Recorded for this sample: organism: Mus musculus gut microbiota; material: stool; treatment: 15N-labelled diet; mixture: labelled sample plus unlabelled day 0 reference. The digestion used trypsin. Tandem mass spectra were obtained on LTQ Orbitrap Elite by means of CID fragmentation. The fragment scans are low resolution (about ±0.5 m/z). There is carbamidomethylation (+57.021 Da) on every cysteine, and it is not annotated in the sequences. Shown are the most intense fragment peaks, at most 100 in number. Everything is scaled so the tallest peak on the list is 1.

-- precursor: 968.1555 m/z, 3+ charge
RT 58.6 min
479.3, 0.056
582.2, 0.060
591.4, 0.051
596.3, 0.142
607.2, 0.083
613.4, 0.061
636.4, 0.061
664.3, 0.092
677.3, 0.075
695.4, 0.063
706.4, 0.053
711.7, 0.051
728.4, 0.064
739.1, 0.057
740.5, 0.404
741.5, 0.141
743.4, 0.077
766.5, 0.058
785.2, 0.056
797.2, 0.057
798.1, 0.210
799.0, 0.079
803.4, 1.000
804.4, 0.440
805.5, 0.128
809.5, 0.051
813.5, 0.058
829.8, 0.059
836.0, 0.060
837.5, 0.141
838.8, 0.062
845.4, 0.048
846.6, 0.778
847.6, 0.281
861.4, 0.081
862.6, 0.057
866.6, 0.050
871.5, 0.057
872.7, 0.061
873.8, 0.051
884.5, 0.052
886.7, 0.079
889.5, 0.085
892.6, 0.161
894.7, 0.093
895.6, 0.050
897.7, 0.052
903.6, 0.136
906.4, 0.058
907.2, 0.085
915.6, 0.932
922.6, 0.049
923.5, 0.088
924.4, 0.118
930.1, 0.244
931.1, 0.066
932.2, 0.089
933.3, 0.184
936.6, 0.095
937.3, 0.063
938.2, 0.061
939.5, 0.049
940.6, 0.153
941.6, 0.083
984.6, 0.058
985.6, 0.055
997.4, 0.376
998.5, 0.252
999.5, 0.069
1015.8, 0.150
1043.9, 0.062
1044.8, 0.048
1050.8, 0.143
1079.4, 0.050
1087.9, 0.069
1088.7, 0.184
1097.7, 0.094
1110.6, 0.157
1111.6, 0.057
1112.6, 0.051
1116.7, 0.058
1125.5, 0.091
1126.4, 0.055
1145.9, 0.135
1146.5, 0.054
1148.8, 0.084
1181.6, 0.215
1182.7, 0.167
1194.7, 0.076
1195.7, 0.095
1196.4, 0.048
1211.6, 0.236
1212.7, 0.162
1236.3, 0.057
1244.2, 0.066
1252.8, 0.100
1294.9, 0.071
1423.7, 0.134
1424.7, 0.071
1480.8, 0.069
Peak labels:
479.3,y4
607.2,y6
706.4,y7
803.4,y8
940.6,y9
997.4,y10
1110.6,y11
1181.6,y12
740.5,y16^2+
798.1,y17^2+
846.6,y18^2+
903.6,y19^2+
1145.9,y23^2+
1252.8,y25^2+
930.1,y28^3+
613.4,b6
728.4,b7
984.6,b9
1097.7,b10
1211.6,b11
1423.7,b13
1480.8,b14
861.4,b17^2+
1050.8,b21^2+
1148.8,b23^2+
923.5,y9-17
804.4,y8 iso1
941.6,y9 iso1
998.5,y10 iso1
1111.6,y11 iso1
1182.7,y12 iso1
1424.7,b13 iso1
Candidates:
1. DLGIDVDKQLNPN[Deamidated]GGAIALGHPVGASGCR [0.95]
Elemental formula: C122H200N38O42S | Backbone bonds with an ion: 18 of 28 | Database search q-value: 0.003 | Precursor neutral mass: 2901.445 Da | Stretches of unproven order: L2-I4, D5-V6, K8-Q9, G15-I17, G24-A25, S26-R29